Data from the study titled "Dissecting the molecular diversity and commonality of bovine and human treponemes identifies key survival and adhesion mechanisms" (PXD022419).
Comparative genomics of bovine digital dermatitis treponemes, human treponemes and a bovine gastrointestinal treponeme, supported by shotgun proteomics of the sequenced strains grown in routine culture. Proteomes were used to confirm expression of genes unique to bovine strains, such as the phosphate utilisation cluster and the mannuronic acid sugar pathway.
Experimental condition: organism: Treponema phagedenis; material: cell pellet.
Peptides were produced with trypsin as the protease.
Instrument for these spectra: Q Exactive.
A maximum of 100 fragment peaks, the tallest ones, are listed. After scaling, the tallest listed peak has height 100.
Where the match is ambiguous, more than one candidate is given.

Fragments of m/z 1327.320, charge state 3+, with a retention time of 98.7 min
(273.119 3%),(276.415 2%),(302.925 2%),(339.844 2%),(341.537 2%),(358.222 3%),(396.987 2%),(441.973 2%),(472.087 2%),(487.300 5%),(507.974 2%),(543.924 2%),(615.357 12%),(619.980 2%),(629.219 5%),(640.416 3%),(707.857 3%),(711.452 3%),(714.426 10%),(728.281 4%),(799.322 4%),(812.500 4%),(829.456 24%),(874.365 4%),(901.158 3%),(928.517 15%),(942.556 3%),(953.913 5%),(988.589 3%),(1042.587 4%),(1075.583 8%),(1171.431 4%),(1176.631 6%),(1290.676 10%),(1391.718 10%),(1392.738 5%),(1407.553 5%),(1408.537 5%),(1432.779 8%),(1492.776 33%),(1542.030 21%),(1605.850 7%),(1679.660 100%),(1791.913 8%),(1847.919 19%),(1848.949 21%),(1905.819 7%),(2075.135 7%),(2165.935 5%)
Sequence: DDSSSHVAC[Carbamidomethyl]ETFASNALILIGGEITTNTFVDVQQIAR
Posterior probability: 99%
Molecular formula: C170H271N47O61S
Calculated mass: 3978.9269 Da
Matched intensity: 71%
Precursor neutral mass: 3978.938 Da
Peak identities:
273.119 internal ASN
487.300 y4
615.357 y5
629.219 b6
714.426 y6
728.281 b7
799.322 b8
829.456 y7
928.517 y8
1075.583 y9
1171.431 b11-H2O
1176.631 y10
1290.676 y11
1391.718 y12
1407.553 b13
1492.776 y13
1605.850 y14
1679.660 b16
1791.913 y16
1848.949 y17
1905.819 b18
2075.135 y19